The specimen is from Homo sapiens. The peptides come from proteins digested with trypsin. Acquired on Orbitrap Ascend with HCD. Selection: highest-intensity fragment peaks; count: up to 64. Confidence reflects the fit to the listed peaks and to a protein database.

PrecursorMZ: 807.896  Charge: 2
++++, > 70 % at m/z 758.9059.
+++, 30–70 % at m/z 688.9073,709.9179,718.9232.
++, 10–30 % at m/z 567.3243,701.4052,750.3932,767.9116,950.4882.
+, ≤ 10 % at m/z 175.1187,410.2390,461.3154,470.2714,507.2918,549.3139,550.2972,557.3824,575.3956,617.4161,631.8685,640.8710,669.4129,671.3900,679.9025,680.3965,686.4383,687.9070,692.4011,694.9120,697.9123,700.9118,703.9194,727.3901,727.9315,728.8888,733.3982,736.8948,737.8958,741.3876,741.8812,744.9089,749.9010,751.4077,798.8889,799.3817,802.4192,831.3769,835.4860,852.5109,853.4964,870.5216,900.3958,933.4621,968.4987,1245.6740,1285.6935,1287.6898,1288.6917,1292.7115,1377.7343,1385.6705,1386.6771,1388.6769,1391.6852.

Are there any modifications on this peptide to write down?
Yes, namely a TMTpro tag on the N-terminus, phosphorylation on S3 and phosphorylation on S5.

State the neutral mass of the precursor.
That works out to 1613.777 Da: (m/z − 1.00728) × 2.

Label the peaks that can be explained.
* 175.1187 = y1
* 461.3154 = b1
* 470.2714 = y4
* 549.3139 = y5-H2O
* 550.2972 = y5-NH3
* 567.3243 = y5
* 617.4161 = b2
* 686.4383 = b3-H3PO4
* 733.3982 = y7-H3PO4
* 758.9059 = p-H3PO4++
* 798.8889 = p-H2O++
* 799.3817 = p-NH3++
* 831.3769 = y7
* 900.3958 = y8-H3PO4
* 950.4882 = b5-H3PO4

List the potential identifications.
[+304.2071]-RRS[+79.9663]PS[+79.9663]PPPTR
Estimated confidence: confident, 99%

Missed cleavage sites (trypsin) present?
2; cleavage was missed after R1 and R2.

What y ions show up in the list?
y1, y4, y5 and y7.

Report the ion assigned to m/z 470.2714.
The peak at m/z 470.2714 is the ion y4, which here means the last 4 residues (PPTR), charge 1+.

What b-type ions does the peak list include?
b1 and b2.